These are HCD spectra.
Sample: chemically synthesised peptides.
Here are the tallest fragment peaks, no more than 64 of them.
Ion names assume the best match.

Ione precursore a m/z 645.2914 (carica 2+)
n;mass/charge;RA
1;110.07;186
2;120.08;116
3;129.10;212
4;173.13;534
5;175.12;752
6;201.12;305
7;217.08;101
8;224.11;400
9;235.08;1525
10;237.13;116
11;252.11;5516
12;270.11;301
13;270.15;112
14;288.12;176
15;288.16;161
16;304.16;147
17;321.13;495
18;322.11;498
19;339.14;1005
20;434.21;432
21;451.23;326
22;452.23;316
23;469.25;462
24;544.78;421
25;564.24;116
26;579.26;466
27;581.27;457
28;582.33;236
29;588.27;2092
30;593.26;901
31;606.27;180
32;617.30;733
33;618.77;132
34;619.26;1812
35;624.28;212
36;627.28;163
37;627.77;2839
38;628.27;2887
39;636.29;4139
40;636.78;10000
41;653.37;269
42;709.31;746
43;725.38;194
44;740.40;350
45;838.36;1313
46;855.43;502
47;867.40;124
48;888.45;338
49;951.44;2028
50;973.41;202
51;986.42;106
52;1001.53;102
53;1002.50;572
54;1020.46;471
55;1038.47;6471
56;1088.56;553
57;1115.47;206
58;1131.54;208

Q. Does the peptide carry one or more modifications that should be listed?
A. No.

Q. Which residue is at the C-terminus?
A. R, arginine.

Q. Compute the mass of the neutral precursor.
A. The calculation (m/z − 1.00728) × 2 returns 1288.568 Da.

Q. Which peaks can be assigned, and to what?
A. y1 at 175.12, y2 at 304.16, y3 at 451.23, y5 at 709.31, y6 at 838.36, y7 at 951.44, y8 at 1038.47, y9 2+ at 588.27, b2 at 252.11, b3 at 339.14, b4 at 452.23, b5 at 581.27, b8 at 986.42, b9 at 1115.47, y8-H2O at 1020.46, y9-H2O 2+ at 579.26, b2-NH3 at 235.08, b3-H2O at 321.13, b3-NH3 at 322.11, b4-H2O at 434.21, b5-NH3 at 564.24, a2 at 224.11, precursor-H2O 2+ at 636.29, precursor-NH3 2+ at 636.78, internal SL-CO at 173.13, internal SL at 201.12, imm(H) at 110.07, imm(F) at 120.08

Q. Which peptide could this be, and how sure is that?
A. NHSLEEEFER - 0.99

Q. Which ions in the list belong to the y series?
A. y1, y2, y3, y5, y6, y7, y8 and y9.

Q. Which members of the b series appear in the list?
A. b2, b3, b4, b5, b8 and b9.

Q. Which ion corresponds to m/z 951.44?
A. m/z 951.44 is identified as y7, representing the last 7 residues (LEEEFER), charge 1+.

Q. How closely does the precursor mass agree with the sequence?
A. The calculated value is m/z 645.2915, and the resulting error is -0.1 ppm.